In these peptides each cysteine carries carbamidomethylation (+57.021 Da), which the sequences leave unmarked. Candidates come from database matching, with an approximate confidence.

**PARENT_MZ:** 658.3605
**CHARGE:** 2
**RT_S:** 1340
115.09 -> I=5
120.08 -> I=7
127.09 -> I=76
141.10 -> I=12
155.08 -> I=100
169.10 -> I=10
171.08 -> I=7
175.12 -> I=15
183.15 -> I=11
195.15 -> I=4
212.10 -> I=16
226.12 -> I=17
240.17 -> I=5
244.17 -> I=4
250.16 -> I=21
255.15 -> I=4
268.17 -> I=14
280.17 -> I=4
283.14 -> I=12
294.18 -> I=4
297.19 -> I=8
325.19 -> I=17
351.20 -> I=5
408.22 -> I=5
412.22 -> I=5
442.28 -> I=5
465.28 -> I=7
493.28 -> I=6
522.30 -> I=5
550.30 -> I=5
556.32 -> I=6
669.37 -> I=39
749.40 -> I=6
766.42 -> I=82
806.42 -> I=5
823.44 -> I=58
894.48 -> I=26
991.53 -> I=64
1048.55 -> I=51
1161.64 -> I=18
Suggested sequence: GPLGPAGPP(ox)GGPGLR (prob. 85%)
PTMs: oxidation on P9
Calculated monoisotopic mass: 1314.7044 Da
Precursor mass error: +1.5 ppm
Intensity explained: 93%
Bond coverage: 10 of 14
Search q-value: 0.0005
Source protein: Collagen alpha-1(XIV) chain (COL14A1, A0A9L0RD15)
Position in protein: 1459-1473
Organism: Equus caballus
Order not shown by the fragments: G1-P2, P12-L14
Assignments:
y1: 175.12
y4: 442.28
y6: 556.32
y7: 669.37
y8: 766.42
y9: 823.44
y9^2: 412.22
y10: 894.48
y11: 991.53
y12: 1048.55
y13: 1161.64
b2: 155.08
b3: 268.17
b4: 325.19
b6: 493.28
b7: 550.30
y8-17: 749.40
y9-17: 806.42
b3-18: 250.16
a2: 127.09
a3: 240.17
a4: 297.19
a6: 465.28
a7: 522.30
PA-28 internal: 141.10
PA internal: 169.10
P(ox)G internal: 171.08
GGP internal: 212.10
GPA internal: 226.12
GPAG internal: 283.14

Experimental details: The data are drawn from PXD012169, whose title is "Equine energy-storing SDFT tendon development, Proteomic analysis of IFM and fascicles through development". This one is from Equus caballus. Sample conditions: material: superficial digital flexor tendon fascicles; time: foetus (6-9 months gestation). The protein sample was treated with trypsin for digestion. Measurements were performed with Q Exactive as the instrument.